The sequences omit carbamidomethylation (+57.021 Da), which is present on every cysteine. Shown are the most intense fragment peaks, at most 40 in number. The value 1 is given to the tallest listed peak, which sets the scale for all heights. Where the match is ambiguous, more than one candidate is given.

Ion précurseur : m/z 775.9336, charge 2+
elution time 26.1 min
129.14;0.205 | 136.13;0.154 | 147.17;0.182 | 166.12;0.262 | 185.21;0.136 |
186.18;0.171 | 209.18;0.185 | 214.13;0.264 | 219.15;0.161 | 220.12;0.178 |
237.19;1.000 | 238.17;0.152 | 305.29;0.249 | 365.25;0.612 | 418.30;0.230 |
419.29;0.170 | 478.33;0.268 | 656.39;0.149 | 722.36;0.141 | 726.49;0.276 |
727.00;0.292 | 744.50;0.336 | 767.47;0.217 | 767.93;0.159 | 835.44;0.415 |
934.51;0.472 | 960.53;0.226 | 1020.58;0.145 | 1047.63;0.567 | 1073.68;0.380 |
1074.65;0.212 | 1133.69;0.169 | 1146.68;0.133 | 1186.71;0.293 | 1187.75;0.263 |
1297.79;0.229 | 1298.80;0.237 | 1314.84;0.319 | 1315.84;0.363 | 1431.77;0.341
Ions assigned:
* 129.14 = y1-18
* 147.17 = y1
* 186.18 = y2-18
* 209.18 = a2
* 219.15 = b2-18
* 220.12 = b2-17
* 237.19 = b2
* 305.29 = y3
* 365.25 = b3
* 418.30 = y4
* 478.33 = b4
* 726.49 = y13^2
* 960.53 = y9
* 1020.58 = b9
* 1073.68 = y10
* 1074.65 = y10+i
* 1133.69 = b10
* 1186.71 = y11
* 1187.75 = y11+i
* 1297.79 = y12-17
* 1314.84 = y12
Suggested sequence: VHQILDDAQIITGK - 0.99
Molecular formula: C68H115N19O22
Monoisotopic mass: 1549.8464 Da
Precursor mass error: +4.0 ppm
Cleavages seen: 9 of 13
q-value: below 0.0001
From protein: PUA domain containing protein (Nmar_0695, A9A4A2)
Position in protein: 34-47
Organism: Nitrosopumilus maritimus
Neutral mass: 1549.853 Da
Order not fixed by the main ion series: D6-Q9, T12-G13

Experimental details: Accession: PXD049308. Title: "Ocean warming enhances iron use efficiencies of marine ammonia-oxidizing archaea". This sample is of Nitrosopumilus maritimus SCM1 origin. Experimental condition: strain: SCM1; material: whole cells; medium: trace metal clean medium with 1 mM ammonia. The digest was prepared with trypsin. The data come from Orbitrap Fusion. Expect fragment mass errors of up to 0.5 m/z.